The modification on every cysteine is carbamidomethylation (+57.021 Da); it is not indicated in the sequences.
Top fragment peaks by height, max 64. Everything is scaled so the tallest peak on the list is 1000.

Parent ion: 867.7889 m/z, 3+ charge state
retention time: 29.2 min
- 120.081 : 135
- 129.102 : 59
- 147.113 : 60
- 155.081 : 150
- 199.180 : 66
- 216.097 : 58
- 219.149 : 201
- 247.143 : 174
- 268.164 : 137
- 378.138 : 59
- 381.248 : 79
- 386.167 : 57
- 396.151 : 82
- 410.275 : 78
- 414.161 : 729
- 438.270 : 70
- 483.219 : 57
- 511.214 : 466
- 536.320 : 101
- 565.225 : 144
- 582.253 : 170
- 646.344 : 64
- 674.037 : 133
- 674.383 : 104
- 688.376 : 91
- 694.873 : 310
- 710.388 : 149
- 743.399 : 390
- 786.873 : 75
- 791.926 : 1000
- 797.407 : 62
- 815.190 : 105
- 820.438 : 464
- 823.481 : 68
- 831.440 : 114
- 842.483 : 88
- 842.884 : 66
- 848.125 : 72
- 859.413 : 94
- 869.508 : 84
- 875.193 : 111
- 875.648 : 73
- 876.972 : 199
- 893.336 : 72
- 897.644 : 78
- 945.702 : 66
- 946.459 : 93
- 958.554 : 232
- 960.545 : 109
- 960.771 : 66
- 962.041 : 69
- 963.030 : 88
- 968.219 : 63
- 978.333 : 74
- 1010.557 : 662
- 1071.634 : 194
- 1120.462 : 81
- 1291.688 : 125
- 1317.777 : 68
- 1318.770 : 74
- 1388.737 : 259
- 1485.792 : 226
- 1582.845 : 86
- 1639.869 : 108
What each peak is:
710.388	y8
823.481	y9
960.545	y10
1291.688	y13
646.344	y13^2+
1388.737	y14
694.873	y14^2+
1485.792	y15
743.399	y15^2+
1582.845	y16
791.926	y16^2+
1639.869	y17
820.438	y17^2+
876.972	y18^2+
962.041	y20^2+
1010.557	y21^2+
414.161	b4
511.214	b5
582.253	b6
396.151	b4-H2O
565.225	b6-NH3
386.167	a4
483.219	a5
155.081	int. PG
216.097	int. TN
268.164	int. PGI
381.248	int. PGIL
438.270	int. PGILG
120.081	imm. F
Best hit: (-17.03)-QSTNPAPGILGPPPPSFHLGGPAVGPR [very strong]
PTMs: cyclisation to pyroglutamate on the N-terminus
Formula: C119H181N33O33
Monoisotopic mass: 2600.3500 Da
Mass error: -2.0 ppm
Bonds covered: 13 of 26
From protein: Matrin-3 (MATR3, P43243)
Location: 347-373
Order not fixed by the main ion series: Q1-N4, G8-I9, P15-F17, G20-R27

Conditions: The sample was sourced from Homo sapiens. The technique used to fragment the peptides was HCD.